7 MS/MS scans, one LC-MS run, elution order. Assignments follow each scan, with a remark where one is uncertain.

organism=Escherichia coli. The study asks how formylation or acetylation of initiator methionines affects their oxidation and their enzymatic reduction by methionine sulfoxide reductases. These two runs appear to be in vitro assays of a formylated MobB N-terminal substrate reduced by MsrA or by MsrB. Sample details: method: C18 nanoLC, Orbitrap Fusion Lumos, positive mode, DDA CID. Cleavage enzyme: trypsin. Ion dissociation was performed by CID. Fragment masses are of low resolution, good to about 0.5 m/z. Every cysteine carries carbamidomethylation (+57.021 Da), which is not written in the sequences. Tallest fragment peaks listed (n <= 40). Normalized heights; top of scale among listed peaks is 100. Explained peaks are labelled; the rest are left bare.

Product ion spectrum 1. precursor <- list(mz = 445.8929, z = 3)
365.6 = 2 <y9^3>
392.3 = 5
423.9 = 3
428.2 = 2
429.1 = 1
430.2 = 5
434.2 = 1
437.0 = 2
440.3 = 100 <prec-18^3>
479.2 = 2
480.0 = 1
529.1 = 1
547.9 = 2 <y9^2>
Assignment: QLHPKPEDESR, 0.60

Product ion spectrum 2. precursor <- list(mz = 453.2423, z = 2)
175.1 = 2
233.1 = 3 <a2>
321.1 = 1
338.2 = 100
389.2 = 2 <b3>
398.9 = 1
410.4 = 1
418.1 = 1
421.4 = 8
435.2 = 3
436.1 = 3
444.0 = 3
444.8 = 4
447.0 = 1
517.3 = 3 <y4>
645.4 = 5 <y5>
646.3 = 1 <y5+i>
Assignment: M(ox)LQLQEK, 0.90
Chemical formula: C38H68N10O13S | Residues whose order the peaks leave open: M1-L2, L4-K7

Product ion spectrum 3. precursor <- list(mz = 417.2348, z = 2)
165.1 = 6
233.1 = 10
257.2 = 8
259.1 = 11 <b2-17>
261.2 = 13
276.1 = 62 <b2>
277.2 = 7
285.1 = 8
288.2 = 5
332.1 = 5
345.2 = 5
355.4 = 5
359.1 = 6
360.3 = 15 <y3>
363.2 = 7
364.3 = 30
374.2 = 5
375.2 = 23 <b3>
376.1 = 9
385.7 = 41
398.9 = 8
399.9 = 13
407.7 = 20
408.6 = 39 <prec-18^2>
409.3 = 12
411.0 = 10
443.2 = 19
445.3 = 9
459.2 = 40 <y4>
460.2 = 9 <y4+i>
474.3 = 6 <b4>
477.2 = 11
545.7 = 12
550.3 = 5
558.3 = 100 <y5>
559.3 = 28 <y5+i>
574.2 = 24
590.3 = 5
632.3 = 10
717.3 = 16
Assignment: FQVVQGR, 0.90
Chemical formula: C37H60N12O10 | Residues whose order the peaks leave open: F1-Q2, Q5-R7

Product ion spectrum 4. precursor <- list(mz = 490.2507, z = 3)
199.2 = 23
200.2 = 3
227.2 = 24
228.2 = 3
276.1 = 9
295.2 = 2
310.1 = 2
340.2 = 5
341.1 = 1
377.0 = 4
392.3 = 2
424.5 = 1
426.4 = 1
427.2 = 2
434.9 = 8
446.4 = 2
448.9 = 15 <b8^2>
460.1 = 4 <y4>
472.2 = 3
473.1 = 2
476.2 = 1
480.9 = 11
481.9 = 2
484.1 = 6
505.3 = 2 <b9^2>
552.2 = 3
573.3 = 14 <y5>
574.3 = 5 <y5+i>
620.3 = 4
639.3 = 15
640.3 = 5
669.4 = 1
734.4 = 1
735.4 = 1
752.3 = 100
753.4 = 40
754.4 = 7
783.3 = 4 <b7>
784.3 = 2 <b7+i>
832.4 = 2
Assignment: DPQEAQNIINAQK, 0.90
Chemical formula: C61H101N19O23 | Residues whose order the peaks leave open: D1-N7, N10-K13

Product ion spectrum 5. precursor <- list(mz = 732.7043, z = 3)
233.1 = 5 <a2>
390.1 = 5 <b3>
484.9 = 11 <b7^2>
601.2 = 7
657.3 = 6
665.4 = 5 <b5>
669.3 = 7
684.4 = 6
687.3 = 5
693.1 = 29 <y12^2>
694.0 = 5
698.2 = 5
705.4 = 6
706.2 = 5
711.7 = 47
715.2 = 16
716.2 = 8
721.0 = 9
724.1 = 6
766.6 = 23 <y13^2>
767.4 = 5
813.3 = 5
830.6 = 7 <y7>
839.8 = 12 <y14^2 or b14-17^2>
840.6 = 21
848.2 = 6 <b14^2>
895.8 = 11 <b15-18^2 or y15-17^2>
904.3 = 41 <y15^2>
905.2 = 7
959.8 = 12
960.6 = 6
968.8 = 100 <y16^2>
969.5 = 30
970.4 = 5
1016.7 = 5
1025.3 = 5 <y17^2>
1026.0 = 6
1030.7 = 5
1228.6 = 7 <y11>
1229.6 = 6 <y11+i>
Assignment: M(ox)IEQFFRPDSVEQALELK, 0.99
Chemical formula: C98H154N24O31S | Residues whose order the peaks leave open: Q4-F5, P8-V11, E12-A14, L15-K18

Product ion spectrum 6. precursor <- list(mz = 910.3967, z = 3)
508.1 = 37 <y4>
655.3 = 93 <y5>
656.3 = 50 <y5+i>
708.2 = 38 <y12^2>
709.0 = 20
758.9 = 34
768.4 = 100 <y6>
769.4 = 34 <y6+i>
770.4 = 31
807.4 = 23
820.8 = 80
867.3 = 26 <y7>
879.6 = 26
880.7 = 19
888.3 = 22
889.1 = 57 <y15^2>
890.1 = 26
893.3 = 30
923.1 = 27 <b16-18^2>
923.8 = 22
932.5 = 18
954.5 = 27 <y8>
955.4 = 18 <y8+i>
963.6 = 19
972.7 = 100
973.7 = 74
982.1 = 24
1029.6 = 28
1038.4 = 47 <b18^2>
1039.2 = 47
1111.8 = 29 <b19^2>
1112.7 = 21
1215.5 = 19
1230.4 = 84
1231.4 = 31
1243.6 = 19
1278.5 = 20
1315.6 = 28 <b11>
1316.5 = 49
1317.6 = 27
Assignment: FIEAM(ox)DDDFNTPEAYSVLFDM(ox)AR, 0.90
Chemical formula: C120H173N27O42S2 | Residues whose order the peaks leave open: F1-D8, F9-T11, P12-Y15, D20-R23

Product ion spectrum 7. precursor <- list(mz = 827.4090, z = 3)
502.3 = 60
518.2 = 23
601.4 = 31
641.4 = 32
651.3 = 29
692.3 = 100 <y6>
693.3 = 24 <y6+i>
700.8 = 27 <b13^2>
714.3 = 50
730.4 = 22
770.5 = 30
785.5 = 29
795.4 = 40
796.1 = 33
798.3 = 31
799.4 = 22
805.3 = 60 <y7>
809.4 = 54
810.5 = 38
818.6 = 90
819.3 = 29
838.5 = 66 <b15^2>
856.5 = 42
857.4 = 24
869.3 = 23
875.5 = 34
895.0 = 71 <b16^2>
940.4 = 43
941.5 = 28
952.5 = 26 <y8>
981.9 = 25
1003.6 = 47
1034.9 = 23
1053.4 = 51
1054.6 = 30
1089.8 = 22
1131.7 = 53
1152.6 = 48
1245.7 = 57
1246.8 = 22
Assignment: ADAALLDEM(ox)INNIQFIPGDFTR, 0.60